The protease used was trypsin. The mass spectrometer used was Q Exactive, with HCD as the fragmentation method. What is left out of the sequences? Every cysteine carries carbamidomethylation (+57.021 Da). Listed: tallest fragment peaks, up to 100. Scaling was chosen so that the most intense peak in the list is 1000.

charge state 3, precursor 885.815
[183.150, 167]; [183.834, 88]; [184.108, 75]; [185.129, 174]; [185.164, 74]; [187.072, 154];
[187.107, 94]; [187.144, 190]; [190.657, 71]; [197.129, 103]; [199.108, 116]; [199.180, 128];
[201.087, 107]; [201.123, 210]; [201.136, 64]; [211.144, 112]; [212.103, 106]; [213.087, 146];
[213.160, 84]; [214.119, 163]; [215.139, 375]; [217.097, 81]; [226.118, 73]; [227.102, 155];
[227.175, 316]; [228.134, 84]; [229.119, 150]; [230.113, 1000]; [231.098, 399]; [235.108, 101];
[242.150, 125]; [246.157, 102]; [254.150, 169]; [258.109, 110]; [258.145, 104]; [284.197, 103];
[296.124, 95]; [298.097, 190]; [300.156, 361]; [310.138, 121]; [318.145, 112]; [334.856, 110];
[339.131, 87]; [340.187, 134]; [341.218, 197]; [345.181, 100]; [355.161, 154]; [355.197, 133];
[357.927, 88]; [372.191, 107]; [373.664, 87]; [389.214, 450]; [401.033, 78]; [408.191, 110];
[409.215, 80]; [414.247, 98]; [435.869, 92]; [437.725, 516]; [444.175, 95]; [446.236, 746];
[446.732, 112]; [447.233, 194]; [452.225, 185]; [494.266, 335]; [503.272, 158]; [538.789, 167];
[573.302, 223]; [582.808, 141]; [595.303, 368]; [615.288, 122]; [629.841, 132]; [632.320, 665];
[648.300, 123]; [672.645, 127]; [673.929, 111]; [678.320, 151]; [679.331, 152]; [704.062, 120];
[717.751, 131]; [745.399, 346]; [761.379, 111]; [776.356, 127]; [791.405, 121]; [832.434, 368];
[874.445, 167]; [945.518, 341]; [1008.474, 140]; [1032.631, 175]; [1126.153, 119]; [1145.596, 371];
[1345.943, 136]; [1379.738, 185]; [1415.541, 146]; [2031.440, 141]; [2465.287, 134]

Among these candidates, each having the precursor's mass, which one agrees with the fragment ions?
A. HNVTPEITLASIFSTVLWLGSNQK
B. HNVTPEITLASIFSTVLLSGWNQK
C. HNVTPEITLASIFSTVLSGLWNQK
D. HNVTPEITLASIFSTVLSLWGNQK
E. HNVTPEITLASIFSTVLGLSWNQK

Option D: HNVTPEITLASIFSTVLSLWGNQK.

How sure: 99%
Ion assignments:
y2-17 258.15
internal PEI 340.19
y3-17 372.19
y3 389.21
b8-18^2 437.73
y4 446.24
b8^2 446.73
b4 452.23
b9-18^2 494.27
b9^2 503.27
b10^2 538.79
b11-18^2 573.30
y5-17 615.29
b12-18^2 629.84
y5 632.32
b6 678.32
y6 745.40
b7 791.41
y7 832.43
b8-18 874.45
y8 945.52
b11-18 1145.60
y12 1379.74